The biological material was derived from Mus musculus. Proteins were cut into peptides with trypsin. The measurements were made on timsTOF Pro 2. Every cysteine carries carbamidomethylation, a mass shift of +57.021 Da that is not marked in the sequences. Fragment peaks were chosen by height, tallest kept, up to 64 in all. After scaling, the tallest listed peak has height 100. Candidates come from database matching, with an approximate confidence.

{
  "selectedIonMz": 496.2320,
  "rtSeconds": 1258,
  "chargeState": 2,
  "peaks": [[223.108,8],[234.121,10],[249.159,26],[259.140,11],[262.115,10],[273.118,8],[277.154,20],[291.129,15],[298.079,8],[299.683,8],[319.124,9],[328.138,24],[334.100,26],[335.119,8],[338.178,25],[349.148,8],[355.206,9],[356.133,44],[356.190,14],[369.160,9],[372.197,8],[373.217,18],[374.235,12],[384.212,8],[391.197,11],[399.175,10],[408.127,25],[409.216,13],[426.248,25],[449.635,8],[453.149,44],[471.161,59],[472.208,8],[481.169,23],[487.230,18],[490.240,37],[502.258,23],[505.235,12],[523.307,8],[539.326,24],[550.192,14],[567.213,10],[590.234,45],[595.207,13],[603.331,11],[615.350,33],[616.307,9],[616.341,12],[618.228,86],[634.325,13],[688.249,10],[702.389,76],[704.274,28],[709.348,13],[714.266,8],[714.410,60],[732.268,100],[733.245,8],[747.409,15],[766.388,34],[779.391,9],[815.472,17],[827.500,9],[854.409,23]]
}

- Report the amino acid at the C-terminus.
  Lysine, written K.

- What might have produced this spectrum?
  HW[+31.9898]DFNIK (prob. 0.90)

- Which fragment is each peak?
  {"328.138": "a2", "356.133": "b2", "374.235": "y3", "453.149": "b3-18", "471.161": "b3", "481.169": "internal W[+31.9898]DF", "487.230": "precursor-18^2", "590.234": "a4", "595.207": "internal W[+31.9898]DFN", "618.228": "b4", "704.274": "a5", "714.266": "b5-18", "732.268": "b5", "854.409": "y6"}